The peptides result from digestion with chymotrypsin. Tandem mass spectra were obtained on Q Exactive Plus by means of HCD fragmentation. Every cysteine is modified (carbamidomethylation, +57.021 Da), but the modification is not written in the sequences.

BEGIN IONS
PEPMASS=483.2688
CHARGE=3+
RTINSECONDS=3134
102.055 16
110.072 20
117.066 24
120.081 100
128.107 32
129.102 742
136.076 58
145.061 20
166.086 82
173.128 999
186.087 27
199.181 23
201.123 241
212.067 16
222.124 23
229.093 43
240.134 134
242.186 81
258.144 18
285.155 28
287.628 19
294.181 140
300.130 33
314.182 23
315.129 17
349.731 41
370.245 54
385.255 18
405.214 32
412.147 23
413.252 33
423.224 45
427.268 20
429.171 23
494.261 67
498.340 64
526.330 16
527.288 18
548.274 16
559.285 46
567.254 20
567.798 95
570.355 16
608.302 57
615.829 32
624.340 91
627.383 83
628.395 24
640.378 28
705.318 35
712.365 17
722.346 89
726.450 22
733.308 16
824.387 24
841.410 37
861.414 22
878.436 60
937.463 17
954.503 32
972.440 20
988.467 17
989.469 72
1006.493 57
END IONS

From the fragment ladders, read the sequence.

A precursor at m/z 483.2688 with charge 3+ means a neutral mass of 1446.785 Da.

y series, C-terminal residue first, counted from water plus a proton (19.018):
y1 166.086: +147.068 = F
y2 294.181: +128.095 = K
y3 423.224: +129.043 = E
y4 494.261: +71.037 = A
y5 608.302: +114.041 = N
y6 722.346: +114.044 = N
y? 878.436: +156.090 = a gap that could be R, or G + V
y? 1006.493: +128.057 = Q
What is left from the last y ion to MH+: 441.30 = a gap, not read here

b series, reading in from the N-terminus, initial value a proton (1.007):
b2 201.123: +200.116 = a gap that could be L/I + S, or T + V
b? 570.355: +369.232 = a gap, not read here
b? 627.383: +57.028 = G
b? 726.450: +99.067 = V

Across the two ladders, b 201.123 to the complement of y 1006.493: 241.18 = a gap that could be K + L/I

The steps fix <gap 200.116><gap 241.18>QGVNNAEKF, where a mass stands for residues that they leave open.

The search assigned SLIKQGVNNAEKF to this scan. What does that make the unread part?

SL weighs 200.116, for the gap of 200.116.
IK weighs 241.179, for the gap of 241.18.
Peptide mass: 1446.783 Da (calculated).

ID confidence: 99%
Annotation:
173.13	a2
201.12	b2
294.18	y2
240.13	int. EK-H2O
120.08	Imm-F
567.80	y10 2+
624.34	y11 2+
722.35	y6
627.38	b6
166.09	y1
242.19	int. IK
989.47	y9-NH3
494.26	y4
878.44	y8
608.30	y5
1006.49	y9
370.25	int. IKQ
559.29	y10-NH3 2+
423.22	y3
229.09	int. NN
705.32	y6-NH3
413.25	int. KQGV
300.13	int. NNA
405.21	y3-H2O
615.83	y11-NH3 2+
285.16	int. QGV
186.09	int. QG
429.17	int. NNAE
314.18	int. KQG
861.41	y8-NH3
726.45	b7
427.27	int. IKQG
258.14	int. EK
315.13	int. NAE
570.36	b5
102.06	Imm-E